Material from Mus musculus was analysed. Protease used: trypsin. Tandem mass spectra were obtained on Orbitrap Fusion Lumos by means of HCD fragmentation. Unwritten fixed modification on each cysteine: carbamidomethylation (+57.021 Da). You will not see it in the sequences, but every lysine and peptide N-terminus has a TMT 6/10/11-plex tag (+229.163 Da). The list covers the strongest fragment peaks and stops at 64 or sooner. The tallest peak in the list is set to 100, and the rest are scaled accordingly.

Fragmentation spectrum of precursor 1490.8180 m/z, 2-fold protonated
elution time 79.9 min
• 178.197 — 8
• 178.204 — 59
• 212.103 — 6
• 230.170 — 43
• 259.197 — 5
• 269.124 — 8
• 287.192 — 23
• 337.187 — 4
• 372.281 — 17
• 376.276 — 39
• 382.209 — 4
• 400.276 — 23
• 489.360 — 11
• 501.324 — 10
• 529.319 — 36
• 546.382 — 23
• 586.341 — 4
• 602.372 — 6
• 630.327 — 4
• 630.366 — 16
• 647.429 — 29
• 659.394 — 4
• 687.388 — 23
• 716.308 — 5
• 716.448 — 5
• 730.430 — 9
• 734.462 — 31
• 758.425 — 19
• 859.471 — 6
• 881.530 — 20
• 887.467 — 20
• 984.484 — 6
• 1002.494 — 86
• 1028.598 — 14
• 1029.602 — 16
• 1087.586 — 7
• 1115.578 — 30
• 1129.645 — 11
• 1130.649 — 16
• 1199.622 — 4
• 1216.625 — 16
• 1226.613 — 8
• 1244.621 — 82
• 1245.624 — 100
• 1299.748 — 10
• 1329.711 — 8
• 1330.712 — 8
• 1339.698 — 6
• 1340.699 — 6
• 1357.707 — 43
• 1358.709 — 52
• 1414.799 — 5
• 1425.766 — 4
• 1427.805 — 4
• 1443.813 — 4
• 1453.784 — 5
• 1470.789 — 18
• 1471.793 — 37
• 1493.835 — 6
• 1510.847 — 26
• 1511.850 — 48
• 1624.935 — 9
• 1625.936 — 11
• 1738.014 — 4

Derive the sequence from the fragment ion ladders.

For the precursor at m/z 1490.8180 in charge state 2+, the neutral mass is 2979.621 Da.

Starting from water plus a proton (19.018), the y series reads from the C-terminus:
y1 376.276: +357.258 = K(+229.16)
y2 489.360: +113.084 = L/I
y3 546.382: +57.022 = G
y4 647.429: +101.047 = T
y5 734.462: +87.033 = S
y6 881.530: +147.068 = F
y7 1028.598: +147.068 = F
y8 1129.645: +101.047 = T
y10 1299.748: +170.103 = maybe A + V, or G + L/I; order not shown
y12 1510.847: +211.099 = maybe N + P; order not shown
Gap between the last y ion and the whole peptide (MH+): 1469.78 = an unread stretch

Beginning at a proton (1.007), read the b ions from the N-terminus:
b1 287.192: +286.185 = G with the terminal +229.16
b2 400.276: +113.084 = L/I
b3 529.319: +129.043 = E
b4 630.366: +101.047 = T
b5 687.388: +57.022 = G
b6 758.425: +71.037 = A
b7 887.467: +129.042 = E
b8 1002.494: +115.027 = D
b9 1115.578: +113.084 = L/I
b10 1244.621: +129.043 = E
b11 1357.707: +113.086 = L/I
b12 1470.789: +113.082 = L/I

Partial sequence: GLETGAEDLELL<211.099><170.103>TFFSTGLK. Each L may be isoleucine.

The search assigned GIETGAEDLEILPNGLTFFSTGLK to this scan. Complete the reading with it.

- PN: calculated 211.096, observed 211.099
- GL: calculated 170.106, observed 170.103
Its calculated mass is 2979.621 Da, and the precursor gives 2979.621.

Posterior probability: 99%
Marked peaks:
- 212.103: PN internal
- 230.170: cleaved tag
- 259.197: a1
- 269.124: PNG internal
- 287.192: b1
- 372.281: a2
- 376.276: y1
- 382.209: LPNG internal
- 400.276: b2
- 489.360: y2
- 501.324: a3
- 529.319: b3
- 546.382: y3
- 602.372: a4
- 630.327: PNGLTF internal
- 630.366: b4
- 647.429: y4
- 659.394: a5
- 687.388: b5
- 716.448: y5-H2O
- 730.430: a6
- 734.462: y5
- 758.425: b6
- 859.471: a7
- 881.530: y6
- 887.467: b7
- 984.484: b8-H2O
- 1002.494: b8
- 1028.598: y7
- 1029.602: y7 13C
- 1087.586: a9
- 1115.578: b9
- 1129.645: y8
- 1216.625: a10
- 1226.613: b10-H2O
- 1244.621: b10
- 1245.624: b10 13C
- 1299.748: y10
- 1329.711: a11
- 1330.712: a11 13C
- 1339.698: b11-H2O
- 1340.699: b11-H2O 13C
- 1357.707: b11
- 1358.709: b11 13C
- 1470.789: b12
- 1510.847: y12